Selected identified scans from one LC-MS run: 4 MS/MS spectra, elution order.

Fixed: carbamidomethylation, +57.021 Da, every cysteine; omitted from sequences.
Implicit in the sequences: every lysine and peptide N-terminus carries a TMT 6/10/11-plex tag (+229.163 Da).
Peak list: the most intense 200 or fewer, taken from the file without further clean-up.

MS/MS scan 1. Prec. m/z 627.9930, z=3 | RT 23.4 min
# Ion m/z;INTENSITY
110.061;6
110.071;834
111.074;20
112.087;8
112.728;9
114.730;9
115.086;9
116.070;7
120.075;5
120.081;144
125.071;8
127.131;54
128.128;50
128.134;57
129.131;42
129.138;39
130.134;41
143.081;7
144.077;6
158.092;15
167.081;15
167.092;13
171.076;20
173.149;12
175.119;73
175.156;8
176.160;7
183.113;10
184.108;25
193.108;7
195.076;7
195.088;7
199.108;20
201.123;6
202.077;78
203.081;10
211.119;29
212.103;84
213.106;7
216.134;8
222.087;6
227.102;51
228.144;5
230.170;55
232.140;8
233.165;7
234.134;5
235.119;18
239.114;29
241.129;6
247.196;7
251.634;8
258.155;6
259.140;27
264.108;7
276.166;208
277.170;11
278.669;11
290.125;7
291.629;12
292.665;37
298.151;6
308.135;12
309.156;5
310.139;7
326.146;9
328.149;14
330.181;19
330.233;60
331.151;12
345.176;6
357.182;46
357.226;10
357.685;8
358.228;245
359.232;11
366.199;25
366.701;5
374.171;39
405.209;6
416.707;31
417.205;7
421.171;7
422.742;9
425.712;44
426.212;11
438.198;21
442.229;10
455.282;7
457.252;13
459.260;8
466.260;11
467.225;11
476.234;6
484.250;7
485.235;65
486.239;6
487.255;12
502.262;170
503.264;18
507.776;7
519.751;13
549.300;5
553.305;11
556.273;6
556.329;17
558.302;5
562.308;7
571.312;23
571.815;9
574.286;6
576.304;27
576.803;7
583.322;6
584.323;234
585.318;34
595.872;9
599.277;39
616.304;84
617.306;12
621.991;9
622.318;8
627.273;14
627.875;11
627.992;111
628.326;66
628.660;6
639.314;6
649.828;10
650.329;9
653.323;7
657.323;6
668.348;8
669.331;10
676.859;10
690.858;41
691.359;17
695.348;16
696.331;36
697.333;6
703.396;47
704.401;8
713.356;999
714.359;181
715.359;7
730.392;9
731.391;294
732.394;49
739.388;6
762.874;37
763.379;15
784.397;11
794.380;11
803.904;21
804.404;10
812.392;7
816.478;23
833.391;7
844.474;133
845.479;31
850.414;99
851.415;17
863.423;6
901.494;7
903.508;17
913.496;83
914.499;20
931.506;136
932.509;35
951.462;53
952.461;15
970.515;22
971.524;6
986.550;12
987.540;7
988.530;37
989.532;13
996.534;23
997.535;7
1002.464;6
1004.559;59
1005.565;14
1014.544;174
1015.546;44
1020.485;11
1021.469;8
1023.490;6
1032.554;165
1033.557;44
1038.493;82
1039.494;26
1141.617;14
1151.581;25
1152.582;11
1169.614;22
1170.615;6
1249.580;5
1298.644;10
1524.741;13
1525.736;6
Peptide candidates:
* QPEFLSTHPNPETR 0.99
Annotated peaks:
| m/z | ion |
|---|---|
| 175.12 | y1 +R |
| 276.17 | y2 +T |
| 405.21 | y3 +E |
| 502.26 | y4 +P |
| 251.63 | y4^2 |
| 616.30 | y5 +N |
| 713.36 | y6 +P |
| 357.18 | y6^2 |
| 850.41 | y7 +H |
| 425.71 | y7^2 |
| 951.46 | y8 +T |
| 476.23 | y8^2 |
| 1038.49 | y9 +S |
| 519.75 | y9^2 |
| 1151.58 | y10 +L |
| 1298.64 | y11 +F |
| 649.83 | y11^2 |
| 1524.74 | y13 +PE |
| 762.87 | y13^2 |
| 358.23 | b1 +Q |
| 455.28 | b2 +P |
| 584.32 | b3 +E |
| 731.39 | b4 +F |
| 844.47 | b5 +L |
| 931.51 | b6 +S |
| 1032.55 | b7 +T |
| 1169.61 | b8 +H |
| 690.86 | b10^2 +PN |
| 739.39 | b11^2 +P |
| 803.90 | b12^2 +E |
| 158.09 | y1-NH3 |
| 258.16 | y2-H2O |
| 259.14 | y2-NH3 |
| 484.25 | y4-H2O |
| 485.24 | y4-NH3 |
| 599.28 | y5-NH3 |
| 695.35 | y6-H2O |
| 696.33 | y6-NH3 |
| 833.39 | y7-NH3 |
| 416.71 | y7-H2O^2 |
| 467.23 | y8-H2O^2 |
| 1020.49 | y9-H2O |
| 1021.47 | y9-NH3 |
| 913.50 | b6-H2O |
| 1014.54 | b7-H2O |
| 330.23 | a1 |
| 556.33 | a3 |
| 703.40 | a4 |
| 816.48 | a5 |
| 903.51 | a6 |
| 1004.56 | a7 |
| 1141.62 | a8 |
| 621.99 | parent-H2O^3 |
| 627.99 | parent^3 |
| 183.11 | int LS-H2O |
| 184.11 | int PN-CO |
| 199.11 | int PE-CO |
| 201.12 | int LS |
| 211.12 | int TH-CO |
| 212.10 | int PN |
| 227.10 | int PE |
| 235.12 | int HP |
| 239.11 | int TH |
| 308.14 | int STH-H2O |
| 309.16 | int PNP |
| 310.14 | int PET-H2O |
| 326.15 | int STH |
| 328.15 | int PET |
| 374.17 | int PEF |
| 438.20 | int PNPE |
| 487.26 | int PEFL |
| 574.29 | int PEFLS |
| 110.07 | imm. H |
| 112.09 | imm. R-NH3 |
| 120.08 | imm. F |
| 230.17 | whole tag |
| 127.13 | reporter |
| 128.13 | reporter |
| 128.13 | reporter |
| 129.13 | reporter |
| 129.14 | reporter |
| 130.13 | reporter |
| 111.07 | imm. H+i |
| 213.11 | int PN+i |
| 277.17 | y2+i |
| 357.69 | y6^2+i |
| 359.23 | b1+i |
| 417.21 | y7-H2O^2+i |
| 426.21 | y7^2+i |
| 486.24 | y4-NH3+i |
| 503.26 | y4+i |
| 617.31 | y5+i |
| 628.33 | parent^3+i |
| 628.66 | parent^3+2i |
| 650.33 | y11^2+i |
| 691.36 | b10^2+i |
| 697.33 | y6-NH3+i |
| 704.40 | a4+i |
| 714.36 | y6+i |
| 715.36 | y6+2i |
| 732.39 | b4+i |
| 763.38 | y13^2+i |
| 804.40 | b12^2+i |
| 845.48 | b5+i |
| 851.42 | y7+i |
| 914.50 | b6-H2O+i |
| 932.51 | b6+i |
| 952.46 | y8+i |
| 1005.57 | a7+i |
| 1015.55 | b7-H2O+i |
| 1033.56 | b7+i |
| 1039.49 | y9+i |
| 1152.58 | y10+i |
| 1170.62 | b8+i |
| 1525.74 | y13+i |

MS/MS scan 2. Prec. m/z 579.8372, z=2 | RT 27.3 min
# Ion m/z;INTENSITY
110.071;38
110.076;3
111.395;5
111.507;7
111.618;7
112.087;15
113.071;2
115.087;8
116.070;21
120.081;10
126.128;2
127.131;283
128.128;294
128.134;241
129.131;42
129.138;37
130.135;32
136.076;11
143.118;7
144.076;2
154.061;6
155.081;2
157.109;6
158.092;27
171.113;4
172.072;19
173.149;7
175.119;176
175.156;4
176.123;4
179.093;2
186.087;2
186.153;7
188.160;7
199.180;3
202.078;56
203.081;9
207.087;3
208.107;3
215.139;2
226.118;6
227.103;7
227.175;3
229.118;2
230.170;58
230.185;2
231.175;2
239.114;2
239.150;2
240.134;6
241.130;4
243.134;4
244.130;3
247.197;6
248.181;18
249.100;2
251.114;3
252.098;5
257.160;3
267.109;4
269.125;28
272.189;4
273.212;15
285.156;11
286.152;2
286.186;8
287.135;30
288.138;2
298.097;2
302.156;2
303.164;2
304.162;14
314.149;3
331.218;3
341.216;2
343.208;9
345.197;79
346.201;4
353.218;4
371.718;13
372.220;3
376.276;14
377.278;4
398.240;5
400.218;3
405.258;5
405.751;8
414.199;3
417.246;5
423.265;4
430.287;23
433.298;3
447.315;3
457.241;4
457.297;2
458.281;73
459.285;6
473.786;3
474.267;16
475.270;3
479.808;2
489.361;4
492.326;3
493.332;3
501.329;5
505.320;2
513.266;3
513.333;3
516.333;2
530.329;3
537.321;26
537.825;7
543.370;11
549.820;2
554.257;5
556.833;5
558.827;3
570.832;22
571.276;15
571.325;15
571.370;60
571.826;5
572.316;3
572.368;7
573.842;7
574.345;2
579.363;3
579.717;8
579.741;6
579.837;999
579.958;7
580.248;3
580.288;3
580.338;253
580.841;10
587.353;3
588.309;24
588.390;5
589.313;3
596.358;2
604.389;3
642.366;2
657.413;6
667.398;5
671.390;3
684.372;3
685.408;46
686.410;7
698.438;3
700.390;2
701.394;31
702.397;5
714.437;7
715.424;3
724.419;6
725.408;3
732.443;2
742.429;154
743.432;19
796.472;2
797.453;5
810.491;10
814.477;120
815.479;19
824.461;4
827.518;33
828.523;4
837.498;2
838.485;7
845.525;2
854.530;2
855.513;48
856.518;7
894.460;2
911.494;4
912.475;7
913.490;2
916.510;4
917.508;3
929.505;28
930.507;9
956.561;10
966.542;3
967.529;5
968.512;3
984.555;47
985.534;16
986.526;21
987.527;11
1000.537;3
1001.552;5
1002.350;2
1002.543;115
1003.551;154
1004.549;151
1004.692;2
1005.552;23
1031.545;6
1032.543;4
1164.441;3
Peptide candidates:
* DLINGIER 0.98
Annotated peaks:
| m/z | ion |
|---|---|
| 175.12 | y1 +R |
| 304.16 | y2 +E |
| 417.25 | y3 +I |
| 474.27 | y4 +G |
| 588.31 | y5 +N |
| 701.39 | y6 +I |
| 814.48 | y7 +L |
| 345.20 | b1 +D |
| 458.28 | b2 +L |
| 571.37 | b3 +I |
| 685.41 | b4 +N |
| 742.43 | b5 +G |
| 855.51 | b6 +I |
| 984.56 | b7 +E |
| 157.11 | y1-H2O |
| 158.09 | y1-NH3 |
| 286.15 | y2-H2O |
| 287.14 | y2-NH3 |
| 400.22 | y3-NH3 |
| 457.24 | y4-NH3 |
| 684.37 | y6-NH3 |
| 796.47 | y7-H2O |
| 797.45 | y7-NH3 |
| 667.40 | b4-H2O |
| 724.42 | b5-H2O |
| 725.41 | b5-NH3 |
| 837.50 | b6-H2O |
| 838.49 | b6-NH3 |
| 966.54 | b7-H2O |
| 967.53 | b7-NH3 |
| 430.29 | a2 |
| 543.37 | a3 |
| 657.41 | a4 |
| 714.44 | a5 |
| 827.52 | a6 |
| 956.56 | a7 |
| 570.83 | parent-H2O^2 |
| 571.33 | parent-NH3^2 |
| 579.84 | parent^2 |
| 143.12 | int GI-CO |
| 144.08 | int NG-CO |
| 171.11 | int GI |
| 172.07 | int NG |
| 199.18 | int LI-CO |
| 215.14 | int IE-CO |
| 227.18 | int LI |
| 243.13 | int IE |
| 285.16 | int ING |
| 341.22 | int LIN |
| 398.24 | int LING |
| 414.20 | int NGIE |
| 112.09 | imm. R-NH3 |
| 230.17 | whole tag |
| 126.13 | reporter |
| 127.13 | reporter |
| 128.13 | reporter |
| 128.13 | reporter |
| 129.13 | reporter |
| 129.14 | reporter |
| 130.14 | reporter |
| 176.12 | y1+i |
| 231.18 | whole tag+i |
| 288.14 | y2-NH3+i |
| 346.20 | b1+i |
| 459.29 | b2+i |
| 475.27 | y4+i |
| 571.83 | parent-NH3^2+i |
| 589.31 | y5+i |
| 686.41 | b4+i |
| 702.40 | y6+i |
| 743.43 | b5+i |
| 815.48 | y7+i |
| 828.52 | a6+i |
| 856.52 | b6+i |

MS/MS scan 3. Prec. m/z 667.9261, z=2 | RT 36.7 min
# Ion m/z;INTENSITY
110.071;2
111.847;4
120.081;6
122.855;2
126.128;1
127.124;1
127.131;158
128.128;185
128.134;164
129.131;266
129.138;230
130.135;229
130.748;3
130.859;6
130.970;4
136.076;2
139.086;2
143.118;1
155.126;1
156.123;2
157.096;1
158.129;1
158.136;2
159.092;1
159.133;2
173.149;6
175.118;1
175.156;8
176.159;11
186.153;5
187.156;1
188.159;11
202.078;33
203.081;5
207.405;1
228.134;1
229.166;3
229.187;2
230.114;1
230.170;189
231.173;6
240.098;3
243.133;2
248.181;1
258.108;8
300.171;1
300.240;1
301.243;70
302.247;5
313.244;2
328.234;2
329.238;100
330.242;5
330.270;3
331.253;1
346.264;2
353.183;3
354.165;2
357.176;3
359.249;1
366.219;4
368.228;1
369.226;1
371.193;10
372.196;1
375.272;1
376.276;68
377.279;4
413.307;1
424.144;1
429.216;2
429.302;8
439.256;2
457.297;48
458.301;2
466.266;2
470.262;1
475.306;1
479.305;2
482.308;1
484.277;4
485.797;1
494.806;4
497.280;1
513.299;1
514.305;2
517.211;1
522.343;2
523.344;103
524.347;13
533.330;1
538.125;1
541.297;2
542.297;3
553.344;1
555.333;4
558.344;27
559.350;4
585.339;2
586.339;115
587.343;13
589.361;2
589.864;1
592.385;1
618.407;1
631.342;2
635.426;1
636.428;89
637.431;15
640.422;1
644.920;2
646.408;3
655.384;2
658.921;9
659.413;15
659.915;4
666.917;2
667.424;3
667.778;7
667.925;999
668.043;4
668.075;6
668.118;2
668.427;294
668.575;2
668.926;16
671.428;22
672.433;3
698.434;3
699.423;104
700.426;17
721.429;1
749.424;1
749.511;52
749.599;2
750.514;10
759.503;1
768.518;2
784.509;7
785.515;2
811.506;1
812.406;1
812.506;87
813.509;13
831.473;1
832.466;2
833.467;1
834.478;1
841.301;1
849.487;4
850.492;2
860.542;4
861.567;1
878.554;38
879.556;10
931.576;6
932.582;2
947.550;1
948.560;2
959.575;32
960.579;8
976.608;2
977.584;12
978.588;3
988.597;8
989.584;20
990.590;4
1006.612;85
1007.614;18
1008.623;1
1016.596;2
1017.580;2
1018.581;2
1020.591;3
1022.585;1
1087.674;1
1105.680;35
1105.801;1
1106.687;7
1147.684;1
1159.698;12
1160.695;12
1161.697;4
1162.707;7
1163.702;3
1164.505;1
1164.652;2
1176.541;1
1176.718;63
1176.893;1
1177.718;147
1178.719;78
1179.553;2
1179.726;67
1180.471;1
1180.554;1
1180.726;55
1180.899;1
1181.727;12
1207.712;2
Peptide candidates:
* VQEIIFK 0.95
Annotated peaks:
| m/z | ion |
|---|---|
| 376.28 | y1 +K |
| 523.34 | y2 +F |
| 636.43 | y3 +I |
| 749.51 | y4 +I |
| 878.55 | y5 +E |
| 1006.61 | y6 +Q |
| 329.24 | b1 +V |
| 457.30 | b2 +Q |
| 586.34 | b3 +E |
| 699.42 | b4 +I |
| 812.51 | b5 +I |
| 959.58 | b6 +F |
| 359.25 | y1-NH3 |
| 860.54 | y5-H2O |
| 988.60 | y6-H2O |
| 989.58 | y6-NH3 |
| 494.81 | y6-H2O^2 |
| 301.24 | a1 |
| 429.30 | a2 |
| 558.34 | a3 |
| 671.43 | a4 |
| 784.51 | a5 |
| 931.58 | a6 |
| 658.92 | parent-H2O^2 |
| 659.41 | parent-NH3^2 |
| 667.93 | parent^2 |
| 230.11 | int QE-CO |
| 240.10 | int QE-H2O |
| 243.13 | int EI |
| 258.11 | int QE |
| 353.18 | int QEI-H2O |
| 371.19 | int QEI |
| 484.28 | int QEII |
| 120.08 | imm. F |
| 230.17 | whole tag |
| 126.13 | reporter |
| 127.12 | reporter |
| 127.13 | reporter |
| 128.13 | reporter |
| 128.13 | reporter |
| 129.13 | reporter |
| 129.14 | reporter |
| 130.14 | reporter |
| 231.17 | whole tag+i |
| 302.25 | a1+i |
| 330.24 | b1+i |
| 372.20 | int QEI+i |
| 377.28 | y1+i |
| 458.30 | b2+i |
| 524.35 | y2+i |
| 559.35 | a3+i |
| 587.34 | b3+i |
| 637.43 | y3+i |
| 659.92 | parent-NH3^2+i |
| 672.43 | a4+i |
| 700.43 | b4+i |
| 750.51 | y4+i |
| 785.52 | a5+i |
| 813.51 | b5+i |
| 879.56 | y5+i |
| 932.58 | a6+i |
| 960.58 | b6+i |
| 990.59 | y6-NH3+i |
| 1007.61 | y6+i |
| 1008.62 | y6+2i |

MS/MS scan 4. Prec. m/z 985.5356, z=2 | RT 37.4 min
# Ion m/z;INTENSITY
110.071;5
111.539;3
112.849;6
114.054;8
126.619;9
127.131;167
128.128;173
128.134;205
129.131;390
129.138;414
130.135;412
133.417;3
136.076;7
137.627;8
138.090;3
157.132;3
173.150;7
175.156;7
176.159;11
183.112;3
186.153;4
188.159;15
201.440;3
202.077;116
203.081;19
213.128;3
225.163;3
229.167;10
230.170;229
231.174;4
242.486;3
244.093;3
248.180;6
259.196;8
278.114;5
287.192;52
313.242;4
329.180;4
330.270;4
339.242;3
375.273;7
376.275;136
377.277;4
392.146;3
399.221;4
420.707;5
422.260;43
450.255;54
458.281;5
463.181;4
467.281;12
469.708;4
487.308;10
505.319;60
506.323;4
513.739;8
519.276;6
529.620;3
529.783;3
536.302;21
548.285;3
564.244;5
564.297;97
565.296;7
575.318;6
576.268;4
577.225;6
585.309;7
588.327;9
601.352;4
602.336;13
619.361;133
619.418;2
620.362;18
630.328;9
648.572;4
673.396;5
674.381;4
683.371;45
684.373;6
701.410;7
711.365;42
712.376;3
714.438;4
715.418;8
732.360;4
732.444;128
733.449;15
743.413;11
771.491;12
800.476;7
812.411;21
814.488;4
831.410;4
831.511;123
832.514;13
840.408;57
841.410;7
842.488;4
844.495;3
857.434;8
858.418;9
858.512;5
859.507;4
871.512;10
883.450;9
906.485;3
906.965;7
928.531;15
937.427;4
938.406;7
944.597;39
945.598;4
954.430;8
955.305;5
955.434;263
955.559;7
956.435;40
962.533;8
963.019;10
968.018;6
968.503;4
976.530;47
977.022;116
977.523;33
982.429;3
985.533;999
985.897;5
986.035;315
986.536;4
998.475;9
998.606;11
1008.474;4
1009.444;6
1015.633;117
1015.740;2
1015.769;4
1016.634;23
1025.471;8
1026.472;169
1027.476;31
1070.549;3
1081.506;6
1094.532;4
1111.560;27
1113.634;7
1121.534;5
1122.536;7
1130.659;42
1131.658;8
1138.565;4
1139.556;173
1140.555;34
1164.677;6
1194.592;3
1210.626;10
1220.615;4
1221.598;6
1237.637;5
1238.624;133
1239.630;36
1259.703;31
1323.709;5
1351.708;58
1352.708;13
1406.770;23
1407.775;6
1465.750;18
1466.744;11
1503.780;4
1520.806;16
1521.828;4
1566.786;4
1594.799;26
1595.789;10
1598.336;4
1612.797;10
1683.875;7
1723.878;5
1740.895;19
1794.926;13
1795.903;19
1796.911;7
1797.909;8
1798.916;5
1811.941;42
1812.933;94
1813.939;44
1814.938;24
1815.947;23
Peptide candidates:
* GYNFEDAIVINEK 0.99
Annotated peaks:
| m/z | ion |
|---|---|
| 376.28 | y1 +K |
| 505.32 | y2 +E |
| 619.36 | y3 +N |
| 732.44 | y4 +I |
| 831.51 | y5 +V |
| 944.60 | y6 +I |
| 1015.63 | y7 +A |
| 1130.66 | y8 +D |
| 1259.70 | y9 +E |
| 1406.77 | y10 +F |
| 1520.81 | y11 +N |
| 1683.88 | y12 +Y |
| 287.19 | b1 +G |
| 450.26 | b2 +Y |
| 564.30 | b3 +N |
| 711.37 | b4 +F |
| 840.41 | b5 +E |
| 955.43 | b6 +D |
| 1026.47 | b7 +A |
| 1139.56 | b8 +I |
| 1238.62 | b9 +V |
| 1351.71 | b10 +I |
| 1465.75 | b11 +N |
| 1594.80 | b12 +E |
| 487.31 | y2-H2O |
| 601.35 | y3-H2O |
| 602.34 | y3-NH3 |
| 714.44 | y4-H2O |
| 715.42 | y4-NH3 |
| 814.49 | y5-NH3 |
| 998.61 | y7-NH3 |
| 1113.63 | y8-NH3 |
| 1503.78 | y11-NH3 |
| 937.43 | b6-H2O |
| 938.41 | b6-NH3 |
| 1009.44 | b7-NH3 |
| 1122.54 | b8-NH3 |
| 1220.62 | b9-H2O |
| 1221.60 | b9-NH3 |
| 259.20 | a1 |
| 422.26 | a2 |
| 536.30 | a3 |
| 683.37 | a4 |
| 812.41 | a5 |
| 998.48 | a7 |
| 1111.56 | a8 |
| 1210.63 | a9 |
| 1323.71 | a10 |
| 976.53 | parent-H2O^2 |
| 977.02 | parent-NH3^2 |
| 985.53 | parent^2 |
| 244.09 | int NE |
| 278.11 | int YN |
| 392.15 | int FED |
| 399.22 | int DAIV |
| 463.18 | int FEDA |
| 136.08 | imm. Y |
| 230.17 | whole tag |
| 127.13 | reporter |
| 128.13 | reporter |
| 128.13 | reporter |
| 129.13 | reporter |
| 129.14 | reporter |
| 130.14 | reporter |
| 231.17 | whole tag+i |
| 377.28 | y1+i |
| 506.32 | y2+i |
| 565.30 | b3+i |
| 620.36 | y3+i |
| 684.37 | a4+i |
| 733.45 | y4+i |
| 832.51 | y5+i |
| 841.41 | b5+i |
| 945.60 | y6+i |
| 956.44 | b6+i |
| 977.52 | parent-NH3^2+i |
| 986.04 | parent^2+i |
| 986.54 | parent^2+2i |
| 1016.63 | y7+i |
| 1027.48 | b7+i |
| 1131.66 | y8+i |
| 1140.56 | b8+i |
| 1239.63 | b9+i |
| 1352.71 | b10+i |
| 1407.78 | y10+i |
| 1466.74 | b11+i |
| 1595.79 | b12+i |

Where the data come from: The biological material was derived from Chryseobacterium sp. P567. Experimental condition: strain: WX1; material: cells; time: 24 h; medium: doxycycline degradation medium. The proteins had been digested by trypsin. MS instrument: Orbitrap Exploris 480 | fragmentation: HCD.